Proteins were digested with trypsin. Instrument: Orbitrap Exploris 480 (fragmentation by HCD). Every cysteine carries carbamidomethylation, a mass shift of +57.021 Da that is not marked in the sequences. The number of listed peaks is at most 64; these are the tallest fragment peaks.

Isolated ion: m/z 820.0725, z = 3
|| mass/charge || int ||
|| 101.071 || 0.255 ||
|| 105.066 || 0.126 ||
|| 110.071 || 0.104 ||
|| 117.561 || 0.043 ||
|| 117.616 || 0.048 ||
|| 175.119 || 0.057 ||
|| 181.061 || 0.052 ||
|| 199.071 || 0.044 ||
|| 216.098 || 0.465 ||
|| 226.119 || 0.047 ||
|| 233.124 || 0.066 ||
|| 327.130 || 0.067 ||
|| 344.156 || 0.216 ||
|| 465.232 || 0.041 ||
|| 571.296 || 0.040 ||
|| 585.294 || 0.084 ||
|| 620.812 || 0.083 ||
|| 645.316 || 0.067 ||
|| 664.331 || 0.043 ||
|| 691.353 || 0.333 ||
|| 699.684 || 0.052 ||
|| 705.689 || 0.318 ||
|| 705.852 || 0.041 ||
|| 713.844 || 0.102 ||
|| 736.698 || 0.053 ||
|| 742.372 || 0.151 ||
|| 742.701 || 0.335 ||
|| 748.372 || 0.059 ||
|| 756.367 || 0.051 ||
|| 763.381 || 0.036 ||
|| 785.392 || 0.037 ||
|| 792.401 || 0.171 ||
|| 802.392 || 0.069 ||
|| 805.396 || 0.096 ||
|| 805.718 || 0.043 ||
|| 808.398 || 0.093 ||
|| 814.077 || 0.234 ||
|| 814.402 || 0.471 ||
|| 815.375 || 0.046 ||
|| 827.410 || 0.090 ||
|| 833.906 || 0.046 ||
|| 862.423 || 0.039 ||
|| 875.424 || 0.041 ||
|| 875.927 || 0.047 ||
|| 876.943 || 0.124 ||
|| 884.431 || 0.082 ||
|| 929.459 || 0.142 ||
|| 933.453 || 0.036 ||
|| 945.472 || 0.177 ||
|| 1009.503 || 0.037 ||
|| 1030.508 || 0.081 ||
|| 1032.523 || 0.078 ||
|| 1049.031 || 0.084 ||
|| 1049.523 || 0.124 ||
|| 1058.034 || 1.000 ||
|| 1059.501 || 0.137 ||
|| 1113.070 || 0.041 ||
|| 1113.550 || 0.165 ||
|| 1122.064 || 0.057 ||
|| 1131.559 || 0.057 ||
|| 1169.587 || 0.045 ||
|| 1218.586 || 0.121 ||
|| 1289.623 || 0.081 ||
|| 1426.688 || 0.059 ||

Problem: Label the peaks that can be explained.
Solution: 101.071 is imm(Q) | 110.071 is imm(H) | 175.119 is y1 | 199.071 is b2-17 | 216.098 is b2 | 226.119 is int. QP | 327.130 is b3-17 | 344.156 is b3 | 465.232 is y7^2+ | 585.294 is b10^2+ | 620.812 is b11^2+ | 645.316 is y11^2+ | 664.331 is b12^2+ | 691.353 is y5 | 705.689 is y18^3+ | 705.852 is b13-18^2+ | 713.844 is y12^2+ | 748.372 is y19^3+ | 756.367 is b14-18^2+ | 763.381 is y13^2+ | 792.401 is y6 | 805.396 is b7 | 814.402 is p-17^3+ | 827.410 is y14^2+ | 833.906 is b15^2+ | 875.424 is b16-18^2+ | 875.927 is b16-18^2+ iso1 | 876.943 is y15^2+ | 884.431 is b16^2+ | 929.459 is y7 | 933.453 is b8 | 945.472 is y16^2+ | 1009.503 is y17^2+ | 1030.508 is y8 | 1032.523 is b9 | 1049.031 is y18-18^2+ | 1049.523 is y18-17^2+ | 1058.034 is y18^2+ | 1113.550 is y9-18 | 1122.064 is y19^2+ | 1131.559 is y9 | 1169.587 is b10 | 1218.586 is y10 | 1289.623 is y11 | 1426.688 is y12

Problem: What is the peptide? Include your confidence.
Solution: SQQPQHVQVHASTTHTPQQYR
Match confidence: 0.99